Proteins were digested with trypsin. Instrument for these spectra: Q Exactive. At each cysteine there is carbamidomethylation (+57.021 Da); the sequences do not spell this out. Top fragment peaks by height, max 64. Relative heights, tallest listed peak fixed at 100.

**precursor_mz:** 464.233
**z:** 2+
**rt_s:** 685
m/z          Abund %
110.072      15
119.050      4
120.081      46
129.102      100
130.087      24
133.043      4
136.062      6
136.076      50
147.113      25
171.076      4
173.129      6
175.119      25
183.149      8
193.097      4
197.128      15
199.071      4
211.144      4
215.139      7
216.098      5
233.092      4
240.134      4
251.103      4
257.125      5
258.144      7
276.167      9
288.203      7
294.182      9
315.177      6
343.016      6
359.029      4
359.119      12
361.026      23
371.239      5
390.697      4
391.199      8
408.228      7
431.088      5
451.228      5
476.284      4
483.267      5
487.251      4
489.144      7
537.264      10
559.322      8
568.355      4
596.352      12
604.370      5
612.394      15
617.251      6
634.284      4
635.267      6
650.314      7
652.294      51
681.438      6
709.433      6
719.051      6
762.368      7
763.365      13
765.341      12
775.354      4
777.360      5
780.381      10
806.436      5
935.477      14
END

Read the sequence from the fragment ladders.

The precursor's neutral mass is 926.451 Da, given m/z 464.233 and charge 2+.

The y ions, taken from the C-terminus, build up from water plus a proton (19.018):
y1 147.113: +128.095 = K
y2 294.182: +147.069 = F
y3 408.228: +114.046 = N
y4 537.264: +129.036 = E
y5 652.294: +115.030 = D
y6 780.381: +128.087 = K
From the last y ion up to MH+: 147.08 = F

From the N-terminus, the b series, with one proton (1.007) as its origin:
b2 276.167: +275.160 = possibly F + K (order not shown)
b3 391.199: +115.032 = D
b5 634.284: +243.085 = possibly D + Q, or E + N, or G + W (order not shown)
From the last b ion to the whole peptide (MH+, less water): 275.16 = possibly F + K (order not shown)

Match: FKDENFK, calculated mass 926.450 Da.

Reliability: very high, 99%
Annotated peaks: 120.081 (Imm-F), 129.102 (y1-H2O), 130.087 (y1-NH3), 147.113 (y1), 276.167 (b2), 294.182 (y2), 359.119 (internal-DEN), 390.697 (y6(2+)), 391.199 (b3), 408.228 (y3), 537.264 (y4), 617.251 (b5-NH3), 634.284 (b5), 635.267 (y5-NH3), 652.294 (y5), 762.368 (y6-H2O), 763.365 (y6-NH3), 780.381 (y6)